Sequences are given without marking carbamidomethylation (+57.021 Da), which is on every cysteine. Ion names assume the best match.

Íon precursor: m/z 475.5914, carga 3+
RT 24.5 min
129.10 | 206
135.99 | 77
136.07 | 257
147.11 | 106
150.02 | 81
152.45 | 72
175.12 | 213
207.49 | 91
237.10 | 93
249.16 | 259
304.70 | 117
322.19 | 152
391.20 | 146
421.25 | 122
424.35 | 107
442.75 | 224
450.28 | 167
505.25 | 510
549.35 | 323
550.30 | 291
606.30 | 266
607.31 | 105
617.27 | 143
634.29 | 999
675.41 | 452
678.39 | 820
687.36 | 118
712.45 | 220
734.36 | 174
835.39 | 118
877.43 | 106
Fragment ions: y1 = 147.11; y3 = 450.28; y4 = 549.35; y5 = 678.39; b3 = 391.20; b4 = 505.25; b5 = 634.29; y1-H2O = 129.10; b5-NH3 = 617.27; a5 = 606.30; immonium Y = 136.07
Shortlist: {"RAYNEIEVFRK": "99%"}
PTMs: none
Bond coverage: 7 of 10
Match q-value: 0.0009
Protein: AsmA family protein (Fjoh_1548, A5FJN3)
Residues: 754-764
Measured neutral mass: 1423.752 Da
Residues the ladder does not order: R1-Y3, F9-R10

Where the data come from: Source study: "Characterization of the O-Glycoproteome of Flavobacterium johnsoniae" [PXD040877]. The sample originates from Flavobacterium johnsoniae UW101. Digested with trypsin. The experiment used Orbitrap Fusion Lumos as its mass spectrometer.